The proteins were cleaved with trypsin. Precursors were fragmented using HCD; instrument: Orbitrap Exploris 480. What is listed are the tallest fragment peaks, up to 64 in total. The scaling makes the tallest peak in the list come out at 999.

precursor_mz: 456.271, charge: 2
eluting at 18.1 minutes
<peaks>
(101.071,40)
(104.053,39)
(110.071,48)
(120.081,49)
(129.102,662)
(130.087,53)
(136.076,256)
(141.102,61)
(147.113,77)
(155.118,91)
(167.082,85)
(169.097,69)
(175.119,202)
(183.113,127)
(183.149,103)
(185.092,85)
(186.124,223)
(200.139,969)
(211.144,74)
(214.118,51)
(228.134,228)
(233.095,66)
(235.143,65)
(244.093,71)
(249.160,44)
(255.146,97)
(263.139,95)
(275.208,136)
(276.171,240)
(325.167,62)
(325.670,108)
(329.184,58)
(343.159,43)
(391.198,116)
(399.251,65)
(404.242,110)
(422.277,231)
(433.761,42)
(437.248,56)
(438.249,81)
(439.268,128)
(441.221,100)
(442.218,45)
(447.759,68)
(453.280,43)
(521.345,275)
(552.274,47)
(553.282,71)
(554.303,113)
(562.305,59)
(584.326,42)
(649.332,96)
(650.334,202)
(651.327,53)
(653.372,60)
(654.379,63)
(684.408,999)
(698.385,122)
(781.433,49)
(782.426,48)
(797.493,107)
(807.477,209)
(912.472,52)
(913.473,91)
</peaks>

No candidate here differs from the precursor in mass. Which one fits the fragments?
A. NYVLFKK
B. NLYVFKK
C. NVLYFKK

Option B, NLYVFKK. Matching b and y ions: 5 for A, 9 for B and 6 for C.

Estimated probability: 0.99
Fragment ions: 684.408 = y5+ | 200.139 = a2+ | 129.102 = y1-H2O+ | 521.345 = y4+ | 136.076 = Y immonium | 276.171 = int(FK) | 422.277 = y3+ | 228.134 = b2+ | 275.208 = y2+ | 391.198 = b3+ | 797.493 = y6+ | 263.139 = int(YV) | 147.113 = y1+ | 447.759 = prec-NH3++ | 399.251 = y6++ | 235.143 = int(YV-CO) | 130.087 = y1-NH3+ | 120.081 = F immonium
Looks chimeric with: GGKPLMQVLHER/3 at m/z 455.59, with 175.119 = y1+ | 441.221 = y3+ | 453.280 = b5+ | 554.303 = y4+ | 584.326 = b6+ | 653.372 = y5+ | 781.433 = y6+ | 912.472 = y7+